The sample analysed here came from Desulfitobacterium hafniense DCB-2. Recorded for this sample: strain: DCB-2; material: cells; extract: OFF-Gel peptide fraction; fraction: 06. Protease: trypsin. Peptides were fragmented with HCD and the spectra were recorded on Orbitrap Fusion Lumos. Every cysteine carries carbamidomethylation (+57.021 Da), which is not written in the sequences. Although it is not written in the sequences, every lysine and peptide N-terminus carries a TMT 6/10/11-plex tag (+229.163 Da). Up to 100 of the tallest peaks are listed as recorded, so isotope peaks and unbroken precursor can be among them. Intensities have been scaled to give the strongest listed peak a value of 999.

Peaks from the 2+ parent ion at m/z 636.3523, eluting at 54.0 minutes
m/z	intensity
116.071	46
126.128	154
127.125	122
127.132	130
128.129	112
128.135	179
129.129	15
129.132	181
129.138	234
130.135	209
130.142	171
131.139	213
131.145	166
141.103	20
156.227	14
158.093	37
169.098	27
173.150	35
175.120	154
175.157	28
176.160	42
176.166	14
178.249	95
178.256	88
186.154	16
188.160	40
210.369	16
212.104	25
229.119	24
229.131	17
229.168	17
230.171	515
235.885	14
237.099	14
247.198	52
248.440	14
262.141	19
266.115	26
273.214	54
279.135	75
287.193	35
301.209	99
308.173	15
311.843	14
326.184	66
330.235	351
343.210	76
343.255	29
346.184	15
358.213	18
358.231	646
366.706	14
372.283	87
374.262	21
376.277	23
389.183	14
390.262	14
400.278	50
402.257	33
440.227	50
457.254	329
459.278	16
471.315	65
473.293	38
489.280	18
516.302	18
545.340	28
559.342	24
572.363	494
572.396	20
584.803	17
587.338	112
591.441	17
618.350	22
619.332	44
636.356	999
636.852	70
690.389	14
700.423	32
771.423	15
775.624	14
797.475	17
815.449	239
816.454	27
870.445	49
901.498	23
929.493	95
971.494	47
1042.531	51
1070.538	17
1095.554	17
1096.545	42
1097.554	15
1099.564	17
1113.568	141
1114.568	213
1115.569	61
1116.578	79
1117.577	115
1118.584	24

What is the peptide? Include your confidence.
ATGQLDNPAR, firm

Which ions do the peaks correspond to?
| m/z | ion |
|---|---|
| 636.356 | precursor^2 |
| 230.171 | cleaved tag |
| 457.254 | y4 |
| 815.449 | b6 |
| 129.138 | tag reporter |
| 131.139 | tag reporter |
| 130.135 | tag reporter |
| 129.132 | tag reporter |
| 128.135 | tag reporter |
| 130.142 | tag reporter |
| 131.145 | tag reporter |
| 175.120 | y1 |
| 126.128 | tag reporter |
| 127.132 | tag reporter |
| 127.125 | tag reporter |
| 587.338 | b4 |
| 128.129 | tag reporter |
| 301.209 | b1 |
| 929.493 | b7 |
| 343.210 | y3 |
| 636.852 | precursor^2+i |
| 326.184 | y3-NH3 |
| 273.214 | a1 |
| 440.227 | y4-NH3 |
| 870.445 | y8 |
| 971.494 | y9 |
| 158.093 | y1-NH3 |
| 402.257 | b2 |
| 700.423 | b5 |
| 816.454 | b6+i |
| 559.342 | a4 |
| 901.498 | a7 |
| 374.262 | a2 |
| 229.131 | y2-NH3 |
| 459.278 | b3 |
| 129.129 | tag reporter |